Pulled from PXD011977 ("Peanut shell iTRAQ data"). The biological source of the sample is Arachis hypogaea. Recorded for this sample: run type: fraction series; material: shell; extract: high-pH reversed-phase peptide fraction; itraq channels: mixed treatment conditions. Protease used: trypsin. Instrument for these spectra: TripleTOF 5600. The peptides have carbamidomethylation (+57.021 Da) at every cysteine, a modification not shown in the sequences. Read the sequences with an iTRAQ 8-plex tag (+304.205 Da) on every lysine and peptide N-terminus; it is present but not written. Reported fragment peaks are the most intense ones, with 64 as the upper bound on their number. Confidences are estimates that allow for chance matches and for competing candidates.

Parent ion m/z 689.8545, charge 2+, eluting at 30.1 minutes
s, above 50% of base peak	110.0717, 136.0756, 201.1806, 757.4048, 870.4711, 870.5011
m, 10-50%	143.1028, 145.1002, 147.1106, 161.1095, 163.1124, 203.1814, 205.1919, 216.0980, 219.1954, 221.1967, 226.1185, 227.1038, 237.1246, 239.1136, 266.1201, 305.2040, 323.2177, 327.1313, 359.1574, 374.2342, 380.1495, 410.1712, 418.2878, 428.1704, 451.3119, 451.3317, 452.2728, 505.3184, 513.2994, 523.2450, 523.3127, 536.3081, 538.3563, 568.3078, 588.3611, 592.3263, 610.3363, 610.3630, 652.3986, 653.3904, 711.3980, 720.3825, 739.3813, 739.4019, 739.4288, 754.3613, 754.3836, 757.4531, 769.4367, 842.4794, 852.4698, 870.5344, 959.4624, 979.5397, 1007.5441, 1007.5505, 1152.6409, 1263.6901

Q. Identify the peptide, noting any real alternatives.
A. FASFIHQQP
Probability correct: 0.99

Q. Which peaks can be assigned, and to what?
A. 110.07 = Imm-H; 226.12 = y2-18; 227.10 = y2-17; 305.20 = intact tag; 452.27 = b1; 505.32 = b2-18; 523.31 = b2; 568.31 = b7^2; 592.33 = b3-18; 610.36 = b3; 739.40 = b4-18; 757.40 = b4; 852.47 = b5-18; 870.50 = b5; 1007.55 = b6; 1263.69 = b8

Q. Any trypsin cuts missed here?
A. None present.

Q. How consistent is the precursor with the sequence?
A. m/z (calc) = 689.8747; error = -29.2 ppm.

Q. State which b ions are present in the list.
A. b1, b2, b3, b4, b5, b6, b7 and b8.